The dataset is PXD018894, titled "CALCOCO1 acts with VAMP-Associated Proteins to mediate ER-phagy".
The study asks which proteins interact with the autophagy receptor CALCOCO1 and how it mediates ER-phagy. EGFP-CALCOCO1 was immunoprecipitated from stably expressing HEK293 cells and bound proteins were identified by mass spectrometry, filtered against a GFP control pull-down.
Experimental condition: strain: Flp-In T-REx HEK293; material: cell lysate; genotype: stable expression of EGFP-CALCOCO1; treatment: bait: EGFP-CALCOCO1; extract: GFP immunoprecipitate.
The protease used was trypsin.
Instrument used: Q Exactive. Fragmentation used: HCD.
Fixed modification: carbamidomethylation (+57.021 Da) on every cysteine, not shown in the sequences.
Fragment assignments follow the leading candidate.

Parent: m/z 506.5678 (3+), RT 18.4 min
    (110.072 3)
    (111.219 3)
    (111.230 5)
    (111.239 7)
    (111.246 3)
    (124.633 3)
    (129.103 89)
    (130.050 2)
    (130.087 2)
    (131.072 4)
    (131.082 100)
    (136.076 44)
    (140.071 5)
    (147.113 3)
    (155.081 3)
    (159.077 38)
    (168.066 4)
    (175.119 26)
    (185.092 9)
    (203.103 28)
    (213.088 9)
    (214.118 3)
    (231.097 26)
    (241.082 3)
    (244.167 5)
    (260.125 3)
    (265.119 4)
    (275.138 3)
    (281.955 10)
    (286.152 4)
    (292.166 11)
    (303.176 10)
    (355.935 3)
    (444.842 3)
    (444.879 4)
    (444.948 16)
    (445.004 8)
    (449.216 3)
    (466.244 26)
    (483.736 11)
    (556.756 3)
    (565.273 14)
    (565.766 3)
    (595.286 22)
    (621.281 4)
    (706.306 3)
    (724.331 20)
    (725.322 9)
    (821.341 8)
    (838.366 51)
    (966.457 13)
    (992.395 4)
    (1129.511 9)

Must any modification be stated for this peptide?
No.

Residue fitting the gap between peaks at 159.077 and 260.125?
The residue mass of threonine (T) is 101.048, which matches the gap of 101.048.

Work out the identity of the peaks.
a2	131.082
imm Y	136.076
b2	159.077
y1	175.119
int(TE-CO)	203.103
int(TE-H2O)	213.088
int(TE)	231.097
b3	260.125
y2-NH3	286.152
int(YK)	292.166
y2	303.176
y3-NH3	449.216
y3	466.244
y7^2	483.736
y8-NH3^2	556.756
y8^2	565.273
y4	595.286
y9-NH3^2	621.281
y5-H2O	706.306
y5	724.331
y6-NH3	821.341
y6	838.366
y7	966.457
y8	1129.511

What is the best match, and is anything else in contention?
SATEYKNEEYQR [0.99]

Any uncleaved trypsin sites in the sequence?
1, located after K6.

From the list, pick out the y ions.
y1, y2, y3, y4, y5, y6, y7 and y8.

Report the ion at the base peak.
The m/z 131.082 peak is a2, meaning the first 2 residues (SA), charge 1+, minus CO.